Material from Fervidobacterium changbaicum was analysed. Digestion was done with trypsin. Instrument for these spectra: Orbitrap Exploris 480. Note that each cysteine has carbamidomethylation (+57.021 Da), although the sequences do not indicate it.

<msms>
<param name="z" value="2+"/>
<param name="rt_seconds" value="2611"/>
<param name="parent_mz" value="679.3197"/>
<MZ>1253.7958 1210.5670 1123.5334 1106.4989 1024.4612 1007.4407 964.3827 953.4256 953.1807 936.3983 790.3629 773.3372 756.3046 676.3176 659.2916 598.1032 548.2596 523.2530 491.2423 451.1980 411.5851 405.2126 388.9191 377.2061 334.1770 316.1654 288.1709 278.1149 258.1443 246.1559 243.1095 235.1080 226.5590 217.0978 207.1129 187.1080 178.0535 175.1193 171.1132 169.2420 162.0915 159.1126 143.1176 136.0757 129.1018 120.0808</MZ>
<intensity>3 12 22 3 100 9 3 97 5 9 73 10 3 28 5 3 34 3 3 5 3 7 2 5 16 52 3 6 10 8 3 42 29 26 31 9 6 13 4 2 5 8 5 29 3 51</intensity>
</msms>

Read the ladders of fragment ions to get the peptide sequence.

Charge 2+ and m/z 679.3197 put the neutral mass of the precursor at 1356.625 Da.

y ladder (C-terminus first), start = water + proton (19.018):
y1 175.1193: +156.1015 = R
y2 246.1559: +71.0366 = A
y4 491.2423: +245.0864 = possibly M + N
y5 548.2596: +57.0173 = G
y6 676.3176: +128.0580 = Q
y7 790.3629: +114.0453 = N
y8 953.4256: +163.0627 = Y
y9 1024.4612: +71.0356 = A
y10 1123.5334: +99.0722 = V
y11 1210.5670: +87.0336 = S
Remainder from the last y ion to MH+: 147.07 = F

b ladder, starting at 1.007 for a proton, read from the N-terminus:
b2 235.1080: +234.1007 = possibly A + Y, or F + S, or H + P
b3 334.1770: +99.0690 = V
b4 405.2126: +71.0356 = A

What the steps support is FSVAYNQG{245.0864}AR; they leave the rest open.

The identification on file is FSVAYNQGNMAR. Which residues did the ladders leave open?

245.0864 = NM (calculated 245.083)
Whole peptide: calculated 1356.624 Da, measured 1356.625.

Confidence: almost certain, 99%
Ion assignments: imm. F (120.0808); imm. Y (136.0757); internal-VA-CO (143.1176); internal-SV-CO (159.1126); internal-VA (171.1132); y1+ (175.1193); internal-SV (187.1080); a2+ (207.1129); b2-H2O+ (217.0978); b2+ (235.1080); internal-NQ (243.1095); y2+ (246.1559); internal-SVA (258.1443); internal-YN (278.1149); b3-H2O+ (316.1654); b3+ (334.1770); b4+ (405.2126); y4+ (491.2423); y5+ (548.2596); y6-NH3+ (659.2916); y6+ (676.3176); y7-NH3+ (773.3372); y7+ (790.3629); y8-NH3+ (936.3983); y8+ (953.4256); y9-NH3+ (1007.4407); y9+ (1024.4612); y10-NH3+ (1106.4989); y10+ (1123.5334); y11+ (1210.5670)